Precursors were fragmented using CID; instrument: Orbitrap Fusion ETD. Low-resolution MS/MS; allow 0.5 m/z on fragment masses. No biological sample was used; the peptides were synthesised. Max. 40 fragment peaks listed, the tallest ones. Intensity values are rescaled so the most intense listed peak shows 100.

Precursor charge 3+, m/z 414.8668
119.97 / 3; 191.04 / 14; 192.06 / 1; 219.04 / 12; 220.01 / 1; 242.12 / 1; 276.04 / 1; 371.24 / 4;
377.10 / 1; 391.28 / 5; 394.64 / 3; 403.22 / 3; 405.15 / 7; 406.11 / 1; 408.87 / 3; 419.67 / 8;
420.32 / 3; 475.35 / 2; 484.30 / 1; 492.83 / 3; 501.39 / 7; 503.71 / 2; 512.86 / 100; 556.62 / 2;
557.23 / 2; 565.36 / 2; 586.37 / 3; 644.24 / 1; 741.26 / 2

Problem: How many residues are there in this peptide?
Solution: 12 residues long.

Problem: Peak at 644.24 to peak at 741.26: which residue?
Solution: That is a gap of 97.02, so it matches proline (P) (residue mass 97.05).

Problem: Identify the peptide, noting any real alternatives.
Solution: AFGEPPSGHSTR
Conf.: 0.99
Not ruled out: nothing close

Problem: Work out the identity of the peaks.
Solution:
* 644.24 = y6
* 741.26 = y7
* 371.24 = y7++
* 419.67 = y8++
* 512.86 = y10++
* 586.37 = y11++
* 391.28 = y11+++
* 219.04 = b2
* 405.15 = b4
* 191.04 = a2
* 408.87 = p-H2O+++
* 119.97 = immonium F
* 406.11 = b4 iso1

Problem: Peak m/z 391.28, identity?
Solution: The ion y11+++ gives the peak at m/z 391.28; it corresponds to the last 11 residues (FGEPPSGHSTR), charge 3+.

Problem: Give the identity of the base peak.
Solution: The ion at m/z 512.86 is y10++, corresponding to the last 10 residues (GEPPSGHSTR), charge 2+.

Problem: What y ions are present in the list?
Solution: y6, y7, y8, y10 and y11.